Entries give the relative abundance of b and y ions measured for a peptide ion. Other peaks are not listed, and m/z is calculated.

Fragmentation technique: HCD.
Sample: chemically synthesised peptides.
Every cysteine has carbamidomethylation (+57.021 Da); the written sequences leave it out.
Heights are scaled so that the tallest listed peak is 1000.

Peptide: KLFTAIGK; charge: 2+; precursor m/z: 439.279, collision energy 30
'147.113' '155' <y1>
'204.134' '512' <y2>
'242.186' '83' <b2>
'317.218' '250' <y3>
'388.255' '155' <y4>
'389.255' '60' <b3>
'489.303' '250' <y5>
'490.302' '48' <b4>
'561.340' '119' <b5>
'636.372' '1000' <y6>
'674.424' '71' <b6>
'731.445' '71' <b7>
'749.456' '667' <y7>

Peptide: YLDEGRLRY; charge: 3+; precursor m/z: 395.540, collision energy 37
'182.081' '140' <y1>
'277.155' '100' <b2>
'332.698' '400' <y5++>
'338.182' '90' <y2>
'397.219' '1000' <y6++>
'451.266' '180' <y3>
'454.733' '450' <y7++>
'511.275' '220' <y8++>

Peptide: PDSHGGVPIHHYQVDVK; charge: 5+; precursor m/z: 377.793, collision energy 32
'147.113' '870' <y1>
'213.087' '80' <b2>
'219.093' '150' <b4++>
'246.181' '1000' <y2>
'247.603' '140' <b5++>
'276.114' '450' <b6++>
'300.119' '30' <b3>
'325.648' '580' <b7++>
'361.208' '290' <y3>
'374.175' '200' <b8++>
'378.853' '200' <b11+++>
'433.207' '20' <b12+++>
'437.178' '70' <b4>
'444.732' '40' <y7++>
'460.277' '120' <y4>
'494.199' '50' <b5>
'499.246' '280' <b10++>
'513.262' '90' <y8++>
'551.221' '370' <b6>
'567.776' '170' <b11++>
'588.335' '40' <y5>
'618.330' '30' <y10++>
'649.307' '70' <b12++>
'650.289' '590' <b7>
'747.342' '40' <b8>
'751.398' '70' <y6>
'860.426' '290' <b9>
'888.457' '50' <y7>
'997.485' '120' <b10>

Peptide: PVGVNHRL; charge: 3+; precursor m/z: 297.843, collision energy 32
'132.102' '20' <y1>
'197.128' '160' <b2>
'213.135' '190' <y3++>
'254.150' '310' <b3>
'270.156' '150' <y4++>
'288.203' '370' <y2>
'319.690' '50' <y5++>
'348.201' '150' <y6++>
'353.218' '20' <b4>
'425.262' '490' <y3>
'539.305' '1000' <y4>
'604.320' '10' <b6>
'638.373' '130' <y5>
'695.395' '590' <y6>

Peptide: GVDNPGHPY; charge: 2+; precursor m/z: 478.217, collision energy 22
'157.097' '410' <b2>
'182.081' '30' <y1>
'272.124' '190' <b3>
'279.134' '210' <y2>
'285.637' '50' <y5++>
'386.167' '190' <b4>
'400.172' '120' <y7++>
'416.193' '60' <y3>
'449.706' '10' <y8++>
'473.214' '70' <y4>
'483.220' '10' <b5>
'540.241' '10' <b6>
'570.267' '910' <y5>
'677.300' '60' <b7>
'684.310' '250' <y6>
'799.337' '1000' <y7>

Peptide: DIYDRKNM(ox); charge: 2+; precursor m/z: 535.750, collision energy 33
'166.053' '180' <y1>
'229.118' '230' <b2>
'280.096' '100' <y2>
'282.650' '80' <y4++>
'340.163' '50' <y5++>
'396.206' '30' <b6++>
'421.695' '610' <y6++>
'453.227' '120' <b7++>
'478.237' '230' <y7++>
'564.292' '160' <y4>
'663.310' '40' <b5>
'679.319' '380' <y5>
'791.405' '190' <b6>
'842.383' '1000' <y6>
'905.448' '120' <b7>

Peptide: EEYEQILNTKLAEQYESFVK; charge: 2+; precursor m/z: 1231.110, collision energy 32
'147.113' '308' <y1>
'246.181' '461' <y2>
'259.092' '539' <b2>
'393.250' '385' <y3>
'422.156' '461' <b3>
'480.282' '846' <y4>
'551.198' '461' <b4>
'609.324' '385' <y5>
'679.257' '1000' <b5>
'772.388' '385' <y6>
'792.341' '923' <b6>
'835.443' '154' <y14++>
'891.985' '154' <y15++>
'900.446' '385' <y7>
'905.425' '385' <b7>
'956.015' '308' <y16++>
'1020.536' '154' <y17++>
'1029.489' '385' <y8>
'1100.526' '769' <y9>
'1102.068' '231' <y18++>
'1120.516' '154' <b9>
'1213.610' '846' <y10>
'1341.705' '308' <y11>
'1361.695' '154' <b11>
'1432.732' '154' <b12>
'1442.753' '308' <y12>
'1556.796' '385' <y13>
'1561.774' '77' <b13>
'1669.880' '308' <y14>

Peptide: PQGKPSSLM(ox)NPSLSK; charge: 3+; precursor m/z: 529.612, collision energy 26
'147.113' '120' <y1>
'226.119' '260' <b2>
'234.145' '200' <y2>
'266.160' '20' <y5++>
'283.140' '10' <b3>
'323.182' '10' <y6++>
'341.680' '30' <b7++>
'347.229' '50' <y3>
'396.700' '50' <y7++>
'398.222' '130' <b8++>
'411.235' '60' <b4>
'434.261' '30' <y4>
'453.242' '40' <y8++>
'471.739' '110' <b9++>
'496.758' '40' <y9++>
'508.288' '1000' <b5>
'528.761' '160' <b10++>
'531.314' '300' <y5>
'588.800' '250' <y11++>
'595.320' '30' <b6>
'620.803' '90' <b12++>
'645.357' '260' <y6>
'652.848' '30' <y12++>
'677.345' '50' <b13++>
'681.358' '670' <y13++>
'682.352' '150' <b7>
'720.861' '40' <b14++>
'745.388' '380' <y14++>
'792.392' '210' <y7>
'795.436' '50' <b8>
'905.476' '50' <y8>
'992.508' '30' <y9>
'1176.593' '80' <y11>

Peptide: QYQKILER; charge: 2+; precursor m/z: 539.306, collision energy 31
'175.119' '420' <y1>
'292.129' '200' <b2>
'304.162' '190' <y2>
'329.716' '80' <y5++>
'393.745' '40' <y6++>
'417.246' '830' <y3>
'420.188' '80' <b3>
'475.277' '150' <y7++>
'658.425' '1000' <y5>
'786.483' '980' <y6>
'949.547' '170' <y7>

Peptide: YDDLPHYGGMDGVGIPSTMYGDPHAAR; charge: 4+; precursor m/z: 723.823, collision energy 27
'175.119' '30' <y1>
'246.156' '30' <y2>
'276.156' '210' <y5++>
'279.098' '40' <b2>
'317.193' '30' <y3>
'394.124' '80' <b3>
'434.868' '170' <y12+++>
'443.712' '40' <y8++>
'454.252' '20' <y4>
'509.232' '30' <y9++>
'551.305' '290' <y5>
'559.756' '60' <y10++>
'603.272' '50' <y11++>
'632.751' '20' <b11++>
'651.798' '1000' <y12++>
'661.261' '60' <b12++>
'666.332' '30' <y6>
'708.340' '40' <y13++>
'710.796' '20' <b13++>
'736.851' '70' <y14++>
'739.306' '100' <b14++>
'795.848' '20' <b15++>
'872.410' '10' <y17++>
'886.417' '180' <y8>
'904.384' '20' <b7>
'1017.457' '50' <y9>
'1085.466' '10' <b20++>
'1118.505' '40' <y10>
'1149.467' '10' <b10>
'1205.537' '40' <y11>
'1264.494' '20' <b11>
'1302.590' '50' <y12>
'1321.515' '70' <b12>
'1420.584' '20' <b13>
'1477.605' '110' <b14>
'1590.689' '40' <b15>

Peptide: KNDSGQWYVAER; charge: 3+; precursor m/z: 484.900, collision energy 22
'175.119' '40' <y1>
'237.637' '110' <y4++>
'243.145' '10' <b2>
'304.162' '70' <y2>
'315.646' '20' <b6++>
'319.169' '110' <y5++>
'358.172' '20' <b3>
'375.199' '640' <y3>
'408.685' '130' <b7++>
'412.208' '110' <y6++>
'445.204' '20' <b4>
'474.267' '1000' <y4>
'490.217' '90' <b8++>
'502.226' '70' <b5>
'539.751' '30' <b9++>
'605.778' '20' <y10++>
'630.284' '560' <b6>
'637.330' '610' <y5>
'816.363' '450' <b7>
'823.410' '190' <y6>
'979.427' '150' <b8>

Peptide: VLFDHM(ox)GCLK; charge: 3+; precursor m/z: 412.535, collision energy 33
'147.113' '900' <y1>
'213.160' '367' <b2>
'260.197' '333' <y2>
'381.175' '1000' <y6++>
'420.228' '150' <y3>
'438.689' '567' <y7++>
'477.249' '883' <y4>
'512.223' '900' <y8++>
'568.765' '333' <y9++>
'624.284' '583' <y5>
'761.343' '300' <y6>
'876.370' '333' <y7>
'1023.439' '50' <y8>